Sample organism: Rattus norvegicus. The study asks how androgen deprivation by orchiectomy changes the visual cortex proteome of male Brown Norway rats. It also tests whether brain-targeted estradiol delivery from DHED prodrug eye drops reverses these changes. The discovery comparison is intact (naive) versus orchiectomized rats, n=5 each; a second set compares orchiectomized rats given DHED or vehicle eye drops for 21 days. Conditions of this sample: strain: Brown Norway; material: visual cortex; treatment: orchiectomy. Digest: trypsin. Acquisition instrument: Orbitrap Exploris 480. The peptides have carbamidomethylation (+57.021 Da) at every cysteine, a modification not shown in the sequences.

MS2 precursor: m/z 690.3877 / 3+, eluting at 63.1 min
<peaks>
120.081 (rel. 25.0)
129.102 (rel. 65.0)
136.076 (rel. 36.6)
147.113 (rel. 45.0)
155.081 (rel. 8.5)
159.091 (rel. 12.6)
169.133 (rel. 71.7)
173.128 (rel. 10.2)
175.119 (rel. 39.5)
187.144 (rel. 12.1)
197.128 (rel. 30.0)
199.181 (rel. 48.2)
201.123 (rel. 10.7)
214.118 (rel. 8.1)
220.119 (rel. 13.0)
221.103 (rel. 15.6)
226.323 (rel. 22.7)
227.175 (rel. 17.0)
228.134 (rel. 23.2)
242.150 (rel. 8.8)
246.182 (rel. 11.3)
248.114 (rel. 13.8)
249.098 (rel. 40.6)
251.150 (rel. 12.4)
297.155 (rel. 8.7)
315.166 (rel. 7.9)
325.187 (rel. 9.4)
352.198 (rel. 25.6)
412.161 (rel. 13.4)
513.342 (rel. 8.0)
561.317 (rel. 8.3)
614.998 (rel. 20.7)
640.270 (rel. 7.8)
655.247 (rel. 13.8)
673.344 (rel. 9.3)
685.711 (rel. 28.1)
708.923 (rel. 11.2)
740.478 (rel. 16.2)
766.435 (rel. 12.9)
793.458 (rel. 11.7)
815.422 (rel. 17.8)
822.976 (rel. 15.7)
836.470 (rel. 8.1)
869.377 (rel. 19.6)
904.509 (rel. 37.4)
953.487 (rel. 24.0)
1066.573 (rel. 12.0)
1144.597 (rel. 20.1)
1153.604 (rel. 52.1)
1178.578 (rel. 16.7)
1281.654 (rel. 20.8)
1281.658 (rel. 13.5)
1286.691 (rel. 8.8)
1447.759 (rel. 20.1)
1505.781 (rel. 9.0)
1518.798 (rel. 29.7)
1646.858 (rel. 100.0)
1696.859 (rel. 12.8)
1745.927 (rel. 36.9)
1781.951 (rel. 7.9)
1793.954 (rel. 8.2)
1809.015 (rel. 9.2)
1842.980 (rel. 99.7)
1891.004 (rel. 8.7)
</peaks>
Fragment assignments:
y1 +R: 175.119
y4 +ICL: 561.317
y9: 1178.578
y11 +IR: 1447.759
y12 +A: 1518.798
y13 +Q: 1646.858
y14 +V: 1745.927
y15 +P: 1842.980
y15 3+: 614.998
b2 +IL: 227.175
b15: 1781.951
y13-NH3 2+: 815.422
a2: 199.181
internal PVQ: 325.187
imm(Y): 136.076
Shortlist:
1) ILPVQAIRPGYHYICLR, 99%
Chemical formula: C96H153N27O22S
Theoretical neutral mass: 2068.1404 Da
Precursor mass error: +0.4 ppm
Share of listed intensity explained: 36%
Cleavages seen: 9 of 16
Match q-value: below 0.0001
Protein: 1-phosphatidylinositol 4,5-bisphosphate phosphodiesterase beta-1 (Plcb1, P10687)
Location: 761-777
Order not fixed by the main ion series: I7-R8, P9-Y13, I14-C15
Probably mixed in: TLHWDTDPSALQLHSDSDLGRGPIK (4+), giving y1 147.113, b3 352.198, y7 740.478, b7 869.377, y11 1144.597, y12 1281.654, y17 1793.954, y18 1891.004